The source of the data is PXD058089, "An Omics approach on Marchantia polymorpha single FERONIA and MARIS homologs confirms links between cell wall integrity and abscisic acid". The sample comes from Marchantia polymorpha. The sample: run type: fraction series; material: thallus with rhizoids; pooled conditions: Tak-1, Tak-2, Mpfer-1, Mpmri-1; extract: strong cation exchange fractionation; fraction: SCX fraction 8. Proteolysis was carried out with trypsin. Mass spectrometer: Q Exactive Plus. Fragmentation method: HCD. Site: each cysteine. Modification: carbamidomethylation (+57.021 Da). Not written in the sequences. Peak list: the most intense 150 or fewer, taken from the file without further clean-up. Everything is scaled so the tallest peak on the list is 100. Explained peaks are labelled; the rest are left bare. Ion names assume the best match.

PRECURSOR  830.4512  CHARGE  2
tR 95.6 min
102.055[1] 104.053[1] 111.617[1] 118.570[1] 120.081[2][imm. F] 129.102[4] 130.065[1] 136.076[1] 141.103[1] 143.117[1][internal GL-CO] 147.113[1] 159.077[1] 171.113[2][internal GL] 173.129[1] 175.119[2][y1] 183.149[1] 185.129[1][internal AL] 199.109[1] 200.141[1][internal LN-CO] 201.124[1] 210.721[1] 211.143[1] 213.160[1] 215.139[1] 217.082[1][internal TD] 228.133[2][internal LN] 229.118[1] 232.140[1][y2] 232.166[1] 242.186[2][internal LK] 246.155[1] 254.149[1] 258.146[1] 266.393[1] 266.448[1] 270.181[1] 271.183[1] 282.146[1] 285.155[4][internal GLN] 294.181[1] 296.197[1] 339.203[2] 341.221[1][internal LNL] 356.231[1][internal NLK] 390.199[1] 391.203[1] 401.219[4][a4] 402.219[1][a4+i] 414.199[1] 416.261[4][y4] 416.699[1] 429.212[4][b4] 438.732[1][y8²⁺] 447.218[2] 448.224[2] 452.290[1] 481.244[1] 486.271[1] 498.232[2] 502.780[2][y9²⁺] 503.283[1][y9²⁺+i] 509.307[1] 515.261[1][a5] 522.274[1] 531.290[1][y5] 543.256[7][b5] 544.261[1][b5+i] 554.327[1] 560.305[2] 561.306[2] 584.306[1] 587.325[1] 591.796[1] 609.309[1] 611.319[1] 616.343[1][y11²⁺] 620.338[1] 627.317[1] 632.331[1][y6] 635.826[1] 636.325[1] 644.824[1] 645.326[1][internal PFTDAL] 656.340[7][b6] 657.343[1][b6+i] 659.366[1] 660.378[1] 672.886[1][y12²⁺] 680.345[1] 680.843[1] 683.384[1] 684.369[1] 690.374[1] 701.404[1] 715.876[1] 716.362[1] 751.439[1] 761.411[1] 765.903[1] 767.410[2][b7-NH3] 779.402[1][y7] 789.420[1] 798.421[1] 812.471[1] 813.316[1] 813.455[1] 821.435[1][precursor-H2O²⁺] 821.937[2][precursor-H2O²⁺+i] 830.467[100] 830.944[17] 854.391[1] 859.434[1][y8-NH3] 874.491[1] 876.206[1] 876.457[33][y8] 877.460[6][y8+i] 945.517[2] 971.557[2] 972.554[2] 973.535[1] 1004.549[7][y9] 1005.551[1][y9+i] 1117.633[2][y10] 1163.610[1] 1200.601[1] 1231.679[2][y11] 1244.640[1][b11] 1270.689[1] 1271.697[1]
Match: [Gln->pyro-Glu]-QFGLNLKPFTDALGR
Match confidence: good, 90%
Modified residues: cyclisation to pyroglutamate on the N-terminus
Formula: C77H118N20O21
Explained intensity: 37%
Bond coverage: 11 of 14
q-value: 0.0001
Source protein: Uncharacterized protein (Mp_3g19350, A0AAF6B2I9)
Species: Marchantia polymorpha
Residues whose order the peaks leave open: Q1-G3, A12-L13